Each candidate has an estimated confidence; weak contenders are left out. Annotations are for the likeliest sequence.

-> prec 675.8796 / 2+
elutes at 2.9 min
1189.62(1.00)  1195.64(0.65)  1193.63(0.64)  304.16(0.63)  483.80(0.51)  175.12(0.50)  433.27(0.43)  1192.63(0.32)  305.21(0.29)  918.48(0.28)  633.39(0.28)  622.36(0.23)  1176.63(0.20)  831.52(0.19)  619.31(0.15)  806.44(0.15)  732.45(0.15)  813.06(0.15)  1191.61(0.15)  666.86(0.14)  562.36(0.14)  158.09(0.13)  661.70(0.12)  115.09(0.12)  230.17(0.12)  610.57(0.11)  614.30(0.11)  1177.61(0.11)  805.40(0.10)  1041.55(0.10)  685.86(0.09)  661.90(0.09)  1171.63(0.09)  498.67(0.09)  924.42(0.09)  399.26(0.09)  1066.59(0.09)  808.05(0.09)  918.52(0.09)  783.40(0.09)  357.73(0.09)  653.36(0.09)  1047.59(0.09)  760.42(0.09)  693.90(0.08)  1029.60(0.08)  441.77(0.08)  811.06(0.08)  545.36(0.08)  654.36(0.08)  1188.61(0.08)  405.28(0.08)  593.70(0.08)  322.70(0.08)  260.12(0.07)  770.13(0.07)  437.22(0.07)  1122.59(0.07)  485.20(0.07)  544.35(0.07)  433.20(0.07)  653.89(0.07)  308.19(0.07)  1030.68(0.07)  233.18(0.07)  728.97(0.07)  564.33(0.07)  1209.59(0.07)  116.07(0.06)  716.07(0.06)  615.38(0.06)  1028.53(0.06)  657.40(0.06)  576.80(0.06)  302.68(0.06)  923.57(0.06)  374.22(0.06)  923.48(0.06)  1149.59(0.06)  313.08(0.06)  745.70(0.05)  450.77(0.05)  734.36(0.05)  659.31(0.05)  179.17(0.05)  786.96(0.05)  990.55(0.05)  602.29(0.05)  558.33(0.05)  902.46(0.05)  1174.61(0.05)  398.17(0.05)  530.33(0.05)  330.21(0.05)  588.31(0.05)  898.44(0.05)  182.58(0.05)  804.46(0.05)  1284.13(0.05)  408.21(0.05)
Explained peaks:
175.12	y1 +R
304.16	y2 +E
433.20	y3 +E
619.31	y5 +VS
805.40	y7 +SV
918.48	y8 +I
433.27	b1 +(+304.21)-Q
633.39	b3 +IS
732.45	b4 +V
831.52	b5 +V
1047.59	b7 +SE
1176.63	b8 +E
158.09	y1-NH3
602.29	y5-NH3
615.38	b3-H2O
1029.60	b7-H2O
405.28	a1
399.26	int(ISVV)
305.21	whole tag
What it could be:
  (+304.21)-QISVVSEER [very high, 99%]
Chemical formula: C51[13C]7H100N14[15N]2O20
Monoisotopic mass: 1349.7475 Da
Precursor error: -2.1 ppm
Source protein: Glycogen debranching enzyme (AGL, P35573)
Location: 667-675
Species: Homo sapiens
Specificity: one end was not made by the enzyme

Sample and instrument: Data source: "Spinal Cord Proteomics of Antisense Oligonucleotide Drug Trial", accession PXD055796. Sample origin: Homo sapiens. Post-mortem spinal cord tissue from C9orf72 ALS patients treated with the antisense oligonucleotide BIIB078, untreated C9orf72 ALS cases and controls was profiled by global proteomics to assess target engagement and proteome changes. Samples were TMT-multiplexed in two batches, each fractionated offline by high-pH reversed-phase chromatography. Sample details: run type: fraction series; material: spinal cord tissue; extract: high-pH reversed-phase peptide fraction; fraction: 58. Digestion was done with trypsin. Setup: Orbitrap Astral, HCD.